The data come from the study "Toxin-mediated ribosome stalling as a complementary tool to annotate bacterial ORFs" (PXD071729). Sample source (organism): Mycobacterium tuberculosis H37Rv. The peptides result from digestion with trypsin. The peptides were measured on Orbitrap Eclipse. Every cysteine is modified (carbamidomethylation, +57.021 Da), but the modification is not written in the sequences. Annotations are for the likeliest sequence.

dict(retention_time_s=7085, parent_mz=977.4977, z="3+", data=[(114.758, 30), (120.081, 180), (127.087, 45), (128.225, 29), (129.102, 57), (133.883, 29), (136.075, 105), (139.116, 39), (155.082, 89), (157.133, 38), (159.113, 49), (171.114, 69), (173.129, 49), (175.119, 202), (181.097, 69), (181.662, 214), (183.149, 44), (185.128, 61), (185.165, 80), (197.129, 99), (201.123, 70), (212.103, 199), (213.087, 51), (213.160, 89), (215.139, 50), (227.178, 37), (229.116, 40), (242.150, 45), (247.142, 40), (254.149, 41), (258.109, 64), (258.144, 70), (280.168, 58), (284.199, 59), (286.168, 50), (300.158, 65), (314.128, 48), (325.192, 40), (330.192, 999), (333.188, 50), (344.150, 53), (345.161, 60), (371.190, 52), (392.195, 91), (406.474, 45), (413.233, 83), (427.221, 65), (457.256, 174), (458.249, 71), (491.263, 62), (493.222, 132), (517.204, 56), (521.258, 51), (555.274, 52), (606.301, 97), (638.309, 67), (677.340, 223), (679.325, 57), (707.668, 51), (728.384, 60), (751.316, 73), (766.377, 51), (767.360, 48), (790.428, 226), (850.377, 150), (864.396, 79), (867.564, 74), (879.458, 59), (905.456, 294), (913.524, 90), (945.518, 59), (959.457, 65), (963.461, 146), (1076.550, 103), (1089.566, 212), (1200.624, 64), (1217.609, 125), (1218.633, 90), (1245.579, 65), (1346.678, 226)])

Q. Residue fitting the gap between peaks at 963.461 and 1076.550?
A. The spacing of 113.089 matches leucine or isoleucine (L/I), whose residue mass is 113.084.

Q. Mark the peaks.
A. 175.119 = y1 +R, 333.188 = y3 +SA, 493.222 = y4 +C, 606.301 = y5 +I, 677.340 = y6 +A, 790.428 = y7 +I, 905.456 = y8 +D, 1089.566 = y10 +LA, 1217.609 = y11 +Q, 1346.678 = y12 +E, 879.458 = y16^2, 213.160 = b2 +VL, 284.199 = b3 +A, 850.377 = b8, 963.461 = b9 +I, 1076.550 = b10 +I, 959.457 = y9-17, 1200.624 = y11-17, 185.165 = a2, 300.158 = int(LAD), 345.161 = int(CAI), 371.190 = int(EQL), 427.221 = int(PTVE), 555.274 = int(PTVEQ), 136.075 = Imm-Y

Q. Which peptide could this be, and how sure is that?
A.
1. VLAYGDCAIIPNPTVEQLADIAICSAR (almost certain, 99%)

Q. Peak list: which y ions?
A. y1, y3, y4, y5, y6, y7, y8, y10, y11, y12 and y16.